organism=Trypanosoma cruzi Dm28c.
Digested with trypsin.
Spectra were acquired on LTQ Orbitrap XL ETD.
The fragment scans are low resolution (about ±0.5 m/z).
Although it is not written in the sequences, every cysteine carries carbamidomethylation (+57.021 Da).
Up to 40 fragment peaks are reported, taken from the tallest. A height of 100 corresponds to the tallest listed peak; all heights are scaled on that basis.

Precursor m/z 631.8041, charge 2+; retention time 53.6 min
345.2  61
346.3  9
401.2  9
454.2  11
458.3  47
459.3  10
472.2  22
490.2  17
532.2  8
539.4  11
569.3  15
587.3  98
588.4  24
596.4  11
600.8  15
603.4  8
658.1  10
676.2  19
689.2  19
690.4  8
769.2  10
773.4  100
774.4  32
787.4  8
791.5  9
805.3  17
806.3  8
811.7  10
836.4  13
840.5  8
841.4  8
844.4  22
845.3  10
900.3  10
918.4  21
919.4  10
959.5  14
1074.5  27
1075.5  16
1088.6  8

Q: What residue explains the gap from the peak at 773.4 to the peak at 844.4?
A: A residue mass of 71.0, that of alanine (A), matches the observed gap of 71.0.

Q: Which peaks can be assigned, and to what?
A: 345.2 [y3]; 458.3 [y4]; 587.3 [y5]; 773.4 [y6]; 844.4 [y7]; 959.5 [y8]; 1074.5 [y9]; 490.2 [b5]; 676.2 [b6]; 805.3 [b7]; 918.4 [b8]; 1088.6 [b10]; 569.3 [y5-H2O]; 401.2 [b4-H2O]; 472.2 [b5-H2O]; 787.4 [b7-H2O]; 900.3 [b8-H2O]; 459.3 [y4 M+1]; 774.4 [y6 M+1]; 806.3 [b7 M+1]; 845.3 [y7 M+1]; 919.4 [b8 M+1]; 1075.5 [y9 M+1]

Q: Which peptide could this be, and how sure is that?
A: STDDAWEIGLR, 99%

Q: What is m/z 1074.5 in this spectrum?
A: The peak at m/z 1074.5 belongs to y9, i.e. the last 9 residues (DDAWEIGLR), charge 1+.

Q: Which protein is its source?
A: Putative kinetoplast DNA-associated protein (C3747_72g141, A0A2V2WUE9), residues 1113 to 1123; number of other genes with the same peptide: 6.

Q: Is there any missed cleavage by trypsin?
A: None present.